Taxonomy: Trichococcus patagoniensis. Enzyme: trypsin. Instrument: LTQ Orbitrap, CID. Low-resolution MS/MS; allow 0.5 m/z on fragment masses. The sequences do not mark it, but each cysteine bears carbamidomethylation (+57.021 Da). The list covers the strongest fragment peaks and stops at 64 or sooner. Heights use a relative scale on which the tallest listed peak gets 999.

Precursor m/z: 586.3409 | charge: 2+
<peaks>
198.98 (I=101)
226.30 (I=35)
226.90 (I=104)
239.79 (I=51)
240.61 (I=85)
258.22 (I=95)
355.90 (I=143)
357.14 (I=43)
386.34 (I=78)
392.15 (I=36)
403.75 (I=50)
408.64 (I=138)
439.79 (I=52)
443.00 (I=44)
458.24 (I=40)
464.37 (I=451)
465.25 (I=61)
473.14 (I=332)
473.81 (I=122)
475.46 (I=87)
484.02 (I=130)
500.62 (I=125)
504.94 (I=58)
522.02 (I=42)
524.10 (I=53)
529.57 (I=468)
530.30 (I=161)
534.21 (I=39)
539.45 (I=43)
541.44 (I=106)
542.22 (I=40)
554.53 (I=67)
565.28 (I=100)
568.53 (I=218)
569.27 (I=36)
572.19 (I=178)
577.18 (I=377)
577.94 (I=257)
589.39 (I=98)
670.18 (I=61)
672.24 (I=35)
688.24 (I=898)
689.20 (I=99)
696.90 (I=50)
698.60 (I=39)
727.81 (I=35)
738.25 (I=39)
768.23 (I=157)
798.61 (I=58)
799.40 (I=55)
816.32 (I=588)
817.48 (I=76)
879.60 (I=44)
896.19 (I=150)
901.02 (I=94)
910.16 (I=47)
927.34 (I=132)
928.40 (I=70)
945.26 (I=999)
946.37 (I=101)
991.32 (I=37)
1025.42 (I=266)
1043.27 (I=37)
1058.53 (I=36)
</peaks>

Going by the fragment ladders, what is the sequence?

For the precursor at m/z 586.3409 in charge state 2+, the neutral mass is 1170.667 Da.

y fragments, read from the C-terminus, starting with one water and one proton (19.018):
y 688.24: +669.22 = an unassigned stretch
y 816.32: +128.08 = K/Q
y 945.26: +128.94 = E
y 1058.53: +113.27 = L/I
Intact peptide (MH+) less the final y ion: 113.14 = L/I

Beginning at a proton (1.007), read the b ions from the N-terminus:
b2 226.90: +225.89 = a gap that may be E + P, or L/I + L/I (this step gives no order)
b3 355.90: +129.00 = E
b4 484.02: +128.12 = K/Q
b 768.23: +284.21 = a gap that may be F + H, or H + M(+15.99), or K/Q + R (this step gives no order)
b 896.19: +127.96 = K/Q
b 1025.42: +129.23 = E
Last b ion to MH+ minus water: 128.24 = K/Q

Partial sequence: LLE(K/Q)<gap 284.21>(K/Q)E(K/Q). Mass does not tell L from I, so L stands for either.

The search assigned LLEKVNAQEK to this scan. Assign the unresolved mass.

284.21: VNA, 284.148 by calculation
The whole peptide comes to 1170.661 Da, against 1170.667 measured.

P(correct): 0.99
Annotation: 198.98 a2, 226.90 b2, 355.90 b3, 408.64 y7^2, 473.14 y8^2, 484.02 b4, 529.57 y9^2, 565.28 b5-H2O, 577.18 parent-H2O^2, 670.18 y6-H2O, 688.24 y6, 689.20 y6+i, 768.23 b7, 816.32 y7, 817.48 y7+i, 896.19 b8, 927.34 y8-H2O, 945.26 y8, 946.37 y8+i, 1025.42 b9, 1058.53 y9